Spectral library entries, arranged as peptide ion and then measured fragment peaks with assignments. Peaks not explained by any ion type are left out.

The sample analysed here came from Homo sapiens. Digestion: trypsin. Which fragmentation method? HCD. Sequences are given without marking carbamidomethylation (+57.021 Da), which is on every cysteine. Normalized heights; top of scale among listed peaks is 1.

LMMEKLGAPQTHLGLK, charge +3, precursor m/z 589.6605
    129.102 1.00 y1-H2O
    130.086 0.15 y1-NH3
    147.112 0.33 y1
    217.136 0.78 a2
    245.130 0.30 b2
    260.195 0.10 y2
    371.227 0.09 int EKL
    430.296 0.10 y4
    447.263 0.14 y8^2
    567.363 0.09 y5
    668.406 0.17 y6
    761.920 0.14 y14^2
    893.514 0.51 y8
    964.543 0.09 y9
    1021.573 0.37 y10
    1134.661 0.15 y11
Conf.: 99%